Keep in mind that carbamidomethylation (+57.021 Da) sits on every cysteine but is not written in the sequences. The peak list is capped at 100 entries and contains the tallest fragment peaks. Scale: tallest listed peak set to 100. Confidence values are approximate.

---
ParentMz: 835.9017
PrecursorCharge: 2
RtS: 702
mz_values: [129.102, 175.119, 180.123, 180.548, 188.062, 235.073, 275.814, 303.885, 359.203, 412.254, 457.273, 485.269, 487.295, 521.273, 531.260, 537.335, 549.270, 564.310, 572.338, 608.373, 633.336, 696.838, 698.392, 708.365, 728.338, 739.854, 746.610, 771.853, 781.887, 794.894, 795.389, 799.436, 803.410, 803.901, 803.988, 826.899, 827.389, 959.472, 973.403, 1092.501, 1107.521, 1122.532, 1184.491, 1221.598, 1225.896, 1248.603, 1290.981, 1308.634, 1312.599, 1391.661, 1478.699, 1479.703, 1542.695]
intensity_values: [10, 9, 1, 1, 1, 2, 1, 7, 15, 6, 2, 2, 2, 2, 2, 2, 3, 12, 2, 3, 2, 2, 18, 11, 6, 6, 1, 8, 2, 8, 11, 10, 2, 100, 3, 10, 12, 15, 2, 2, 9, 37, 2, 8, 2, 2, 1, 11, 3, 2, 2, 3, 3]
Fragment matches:
ion	m/z
y1	175.12
internal-SM(ox)	235.07
y3	359.20
b5-CH4SO	485.27
y4	487.30
a5	521.27
b5-H2O	531.26
b5	549.27
y6	698.39
y12²⁺	728.34
y13-CH4SO²⁺	739.85
y13²⁺	771.85
y7	799.44
precursor-CH4SO²⁺	803.90
precursor-H2O²⁺	826.90
precursor-NH3²⁺	827.39
y8	959.47
b8	973.40
y9	1122.53
b10	1184.49
y10	1221.60
b11-CH4SO	1248.60
y11	1308.63
b11	1312.60
y12-CH4SO	1391.66
y13-CH4SO	1478.70
y13-CH4SO isotope	1479.70
y13	1542.70
Top hit: KSM(ox)SVYCTPNKPSR, 0.99
Calculated mass: 1669.7916 Da | Bonds covered: 11 of 13 | Taxon: Homo sapiens | Precursor neutral mass: 1669.789 Da | Order taken from the database: P9-N10, P12-S13

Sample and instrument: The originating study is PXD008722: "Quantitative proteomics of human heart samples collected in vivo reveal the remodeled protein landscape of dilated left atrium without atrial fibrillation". Origin (species): Homo sapiens. Sample details: material: right atrium biopsy; clinical group: mitral valve regurgitation; fraction: 4. Protein cleavage by trypsin. For these measurements the instrument was Q Exactive and fragmentation was done by HCD.